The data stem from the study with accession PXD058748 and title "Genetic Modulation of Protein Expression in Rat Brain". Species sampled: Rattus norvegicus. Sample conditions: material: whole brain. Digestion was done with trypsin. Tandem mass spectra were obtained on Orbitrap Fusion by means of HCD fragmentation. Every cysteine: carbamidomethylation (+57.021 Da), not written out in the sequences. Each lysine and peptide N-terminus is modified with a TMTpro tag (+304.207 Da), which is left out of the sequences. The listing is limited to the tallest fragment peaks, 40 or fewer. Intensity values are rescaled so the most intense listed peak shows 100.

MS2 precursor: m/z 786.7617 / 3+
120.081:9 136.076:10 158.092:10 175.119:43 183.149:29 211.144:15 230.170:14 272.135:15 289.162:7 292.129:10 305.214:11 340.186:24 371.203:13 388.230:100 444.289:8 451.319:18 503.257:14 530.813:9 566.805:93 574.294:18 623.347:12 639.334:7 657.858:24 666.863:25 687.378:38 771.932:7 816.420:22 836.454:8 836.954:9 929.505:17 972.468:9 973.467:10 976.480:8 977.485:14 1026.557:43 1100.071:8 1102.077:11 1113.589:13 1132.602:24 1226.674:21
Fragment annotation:
ion	m/z
y1-NH3+	158.09
y1+	175.12
int(PL-CO)	183.15
int(PL)	211.14
y2-NH3+	272.14
y2+	289.16
intact tag	305.21
int(PLE)	340.19
y3-NH3+	371.20
y3+	388.23
y4+	503.26
b9++	566.81
y5+	574.29
b10++	623.35
int(PLELAD)	639.33
b11-H2O++	657.86
b11++	666.86
y6+	687.38
b13++	771.93
y7+	816.42
b14++	836.45
b14++ isotope	836.95
y8+	929.51
y9+	1026.56
y10+	1113.59
b9+	1132.60
y11+	1226.67
First choice: RLGSQGGGDLSPLELADVNR (0.99)
Modifications: only the fixed ones
Elemental formula: C93[13C]7H169N29[15N]2O34
Error: +0.4 ppm
Bond coverage: 11 of 19
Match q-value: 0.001
Protein's organism: Rattus norvegicus
Observed mass: 2357.263 Da
Stretches of unproven order: R1-D9